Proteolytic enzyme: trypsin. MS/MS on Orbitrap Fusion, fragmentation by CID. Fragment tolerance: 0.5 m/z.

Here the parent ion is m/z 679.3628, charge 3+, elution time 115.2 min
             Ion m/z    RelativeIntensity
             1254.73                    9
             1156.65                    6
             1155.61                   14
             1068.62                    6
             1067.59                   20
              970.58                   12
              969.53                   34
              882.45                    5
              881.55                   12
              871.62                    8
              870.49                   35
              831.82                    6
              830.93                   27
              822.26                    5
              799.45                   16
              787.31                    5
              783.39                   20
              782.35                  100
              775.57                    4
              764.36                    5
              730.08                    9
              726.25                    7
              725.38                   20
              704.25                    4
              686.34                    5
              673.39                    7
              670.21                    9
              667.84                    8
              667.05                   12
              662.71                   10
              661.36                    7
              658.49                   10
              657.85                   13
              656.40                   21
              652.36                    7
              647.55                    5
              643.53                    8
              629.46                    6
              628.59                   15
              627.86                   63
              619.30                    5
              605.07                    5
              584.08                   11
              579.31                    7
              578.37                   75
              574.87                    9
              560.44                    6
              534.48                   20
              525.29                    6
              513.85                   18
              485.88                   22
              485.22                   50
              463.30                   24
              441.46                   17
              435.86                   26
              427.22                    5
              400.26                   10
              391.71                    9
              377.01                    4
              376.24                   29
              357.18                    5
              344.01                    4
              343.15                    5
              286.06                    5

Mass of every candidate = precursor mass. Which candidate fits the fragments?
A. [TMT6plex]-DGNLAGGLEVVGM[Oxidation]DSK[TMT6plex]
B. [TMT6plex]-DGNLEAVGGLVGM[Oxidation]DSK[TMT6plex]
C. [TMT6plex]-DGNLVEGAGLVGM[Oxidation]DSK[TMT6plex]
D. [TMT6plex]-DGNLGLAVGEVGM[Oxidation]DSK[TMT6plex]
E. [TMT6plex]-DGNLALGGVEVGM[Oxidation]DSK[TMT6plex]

[TMT6plex]-DGNLGLAVGEVGM[Oxidation]DSK[TMT6plex], option D. For the b and y ions, the match counts are 12 for A, 12 for B, 12 for C, 20 for D and 14 for E.

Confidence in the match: firm
Fragment annotation:
376.24	y1
463.30	y2
578.37	y3
725.38	y4
782.35	y5
391.71	y5²⁺
881.55	y6
441.46	y6²⁺
1067.59	y8
534.48	y8²⁺
584.08	y9²⁺
704.25	y12²⁺
686.34	b5
799.45	b6
400.26	b6²⁺
870.49	b7
435.86	b7²⁺
969.53	b8
485.22	b8²⁺
513.85	b9²⁺
1155.61	b10
1254.73	b11
627.86	b11²⁺
656.40	b12²⁺
730.08	b13²⁺
787.31	b14²⁺
830.93	b15²⁺
764.36	y5-H2O
525.29	y8-H2O²⁺
574.87	y9-H2O²⁺
667.05	y11-H2O²⁺
647.55	b12-H2O²⁺
673.39	p-H2O³⁺
579.31	y3 isotope
726.25	y4 isotope
783.39	y5 isotope
871.62	b7 isotope
882.45	y6 isotope
970.58	b8 isotope
1068.62	y8 isotope
1156.65	b10 isotope